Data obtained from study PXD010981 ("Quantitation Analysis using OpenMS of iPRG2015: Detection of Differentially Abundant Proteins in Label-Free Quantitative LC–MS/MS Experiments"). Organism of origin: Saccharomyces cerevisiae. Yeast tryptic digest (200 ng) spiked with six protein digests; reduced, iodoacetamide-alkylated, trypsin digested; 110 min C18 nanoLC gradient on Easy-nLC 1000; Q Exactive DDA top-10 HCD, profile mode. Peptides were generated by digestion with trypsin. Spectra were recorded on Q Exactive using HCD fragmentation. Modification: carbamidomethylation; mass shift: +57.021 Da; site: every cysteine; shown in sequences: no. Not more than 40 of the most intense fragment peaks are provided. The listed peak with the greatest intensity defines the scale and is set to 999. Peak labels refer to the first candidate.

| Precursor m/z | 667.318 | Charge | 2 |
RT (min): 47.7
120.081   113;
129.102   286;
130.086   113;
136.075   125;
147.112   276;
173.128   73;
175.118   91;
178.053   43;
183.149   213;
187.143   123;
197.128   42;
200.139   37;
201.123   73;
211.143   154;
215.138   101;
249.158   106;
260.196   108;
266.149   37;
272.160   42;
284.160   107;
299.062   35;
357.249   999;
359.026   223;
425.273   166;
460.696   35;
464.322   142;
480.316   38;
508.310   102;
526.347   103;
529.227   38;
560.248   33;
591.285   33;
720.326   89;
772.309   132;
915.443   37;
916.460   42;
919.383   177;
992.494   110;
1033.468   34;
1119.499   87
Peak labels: 175.118 (y1 +R), 529.227 (y4 +HCG), 772.309 (y6 +NE), 919.383 (y7 +F), 1119.499 (y9 +SI), 560.248 (y9²⁺), 215.138 (b2 +IT), 197.128 (b2-H2O), 284.160 (b3-H2O), 187.143 (a2), 120.081 (F immonium)
Call: ITSIFNEHCGR (confidence 0.99)
Formula: C56H88N18O18S | Intensity explained: 21% | Precursor neutral mass: 1332.621 Da | Stretches of unproven order: I1-T2, S3-I4, N6-E7, H8-G10